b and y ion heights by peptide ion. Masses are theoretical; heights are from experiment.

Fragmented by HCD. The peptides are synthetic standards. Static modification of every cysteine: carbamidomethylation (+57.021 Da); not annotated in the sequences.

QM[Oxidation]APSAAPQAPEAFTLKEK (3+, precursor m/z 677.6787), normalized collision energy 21
147.113=0.05 y1+;
276.101=0.17 b2+;
347.138=0.11 b3+;
531.795=0.56 y9++;
567.314=0.15 y10++;
602.260=0.10 b6+;
673.297=0.35 b7+;
679.869=0.98 y12++;
715.388=0.31 y13++;
750.906=0.12 y14++;
765.451=0.03 y6+;
794.422=0.15 y15++;
842.949=1.00 y16++;
878.467=0.42 y17++;
898.409=0.07 b9+;
942.962=0.08 b18++;
969.446=0.08 b10+;
1062.583=0.37 y9+;
1133.620=0.09 y10+;
1358.731=0.04 y12+

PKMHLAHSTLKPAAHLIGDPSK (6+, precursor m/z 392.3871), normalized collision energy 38
147.113=0.46 y1+;
166.102=0.23 y3++;
226.155=0.27 b2+;
234.145=0.84 y2+;
247.631=0.03 b4++;
272.483=0.02 b7+++;
304.173=0.09 b5++;
331.198=1.00 y3+;
357.195=0.13 b3+;
369.205=0.02 y11+++;
408.221=0.19 b7++;
451.737=0.10 b8++;
494.254=0.09 b4+;
495.278=0.02 b14+++;
502.261=0.12 b9++;
503.246=0.18 y5+;
558.803=0.04 b10++;
607.338=0.07 b5+;
616.330=0.08 y6+;
619.351=0.03 y18+++;
678.376=0.12 b6+;
815.435=0.03 b7+

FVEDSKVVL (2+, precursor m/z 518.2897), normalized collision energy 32
132.102=0.60 y1+;
231.170=0.24 y2+;
247.144=0.98 b2+;
376.187=0.08 b3+;
458.334=0.11 y4+;
491.214=0.09 b4+;
545.366=0.21 y5+;
578.246=0.10 b5+;
660.393=0.30 y6+;
706.341=0.21 b6+;
789.435=1.00 y7+;
805.409=0.50 b7+;
888.504=0.18 y8+;
904.477=0.20 b8+

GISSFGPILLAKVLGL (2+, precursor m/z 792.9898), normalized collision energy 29
132.102=0.24 y1+;
171.113=1.00 b2+;
189.123=0.53 y2+;
258.145=0.41 b3+;
302.207=0.41 y3+;
345.177=0.14 b4+;
401.276=0.10 y4+;
492.245=0.14 b5+;
518.860=0.29 y10++;
529.371=0.61 y5+;
547.371=0.10 y11++;
549.267=0.17 b6+;
592.856=0.07 b12++;
600.408=0.74 y6+;
620.905=0.05 y12++;
642.390=0.16 b13++;
646.320=0.05 b7+;
664.421=0.09 y13++;
698.932=0.13 b14++;
707.937=0.08 y14++;
713.492=0.61 y7+;
727.443=0.08 b15++;
759.404=0.15 b8+;
826.576=0.51 y8+;
872.488=0.18 b9+;
985.572=0.12 b10+;
1036.713=0.65 y10+;
1056.609=0.15 b11+;
1093.734=0.79 y11+;
1184.704=0.08 b12+;
1240.803=0.23 y12+;
1283.772=0.42 b13+;
1327.835=0.11 y13+;
1396.856=0.08 b14+;
1414.867=0.13 y14+